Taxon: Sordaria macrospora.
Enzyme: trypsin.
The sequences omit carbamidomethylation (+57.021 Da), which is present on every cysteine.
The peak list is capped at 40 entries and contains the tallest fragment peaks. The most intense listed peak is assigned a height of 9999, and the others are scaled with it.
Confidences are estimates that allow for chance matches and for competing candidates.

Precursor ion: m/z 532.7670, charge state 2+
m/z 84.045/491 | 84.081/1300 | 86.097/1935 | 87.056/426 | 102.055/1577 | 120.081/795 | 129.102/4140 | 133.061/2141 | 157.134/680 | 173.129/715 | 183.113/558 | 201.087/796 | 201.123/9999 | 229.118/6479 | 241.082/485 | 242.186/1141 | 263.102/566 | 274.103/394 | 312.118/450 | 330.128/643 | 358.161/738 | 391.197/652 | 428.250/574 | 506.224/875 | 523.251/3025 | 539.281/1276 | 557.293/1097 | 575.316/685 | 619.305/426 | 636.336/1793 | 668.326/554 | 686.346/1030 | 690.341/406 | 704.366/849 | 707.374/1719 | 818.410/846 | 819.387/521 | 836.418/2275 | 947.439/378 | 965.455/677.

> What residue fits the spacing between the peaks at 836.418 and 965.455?
The spacing comes out at 129.037. That corresponds to glutamate (E), residue mass 129.043.

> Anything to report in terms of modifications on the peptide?
No, there is none to report.

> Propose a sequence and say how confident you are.
* VEEALKDFN	secure, 99%

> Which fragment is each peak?
201.123	a2
229.118	b2
523.251	y4
836.418	y7
133.061	y1
86.097	imm L/I
636.336	y5
707.374	y6
102.055	imm E
84.081	imm K-NH3
242.186	internal LK
506.224	y4-NH3
818.410	y7-H2O
201.087	internal EA
120.081	imm F
358.161	b3
965.455	y8
391.197	internal KDF
330.128	internal EEA
428.250	internal ALKD
263.102	y2-NH3
819.387	y7-NH3
84.045	imm E-H2O
312.118	internal EEA-H2O
87.056	imm N
619.305	y5-NH3
690.341	y6-NH3
947.439	y8-H2O

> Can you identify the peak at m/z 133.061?
Identity of m/z 133.061: y1 - the last residue (N), charge 1+.

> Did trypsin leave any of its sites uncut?
The number of missed sites is 1: after K6.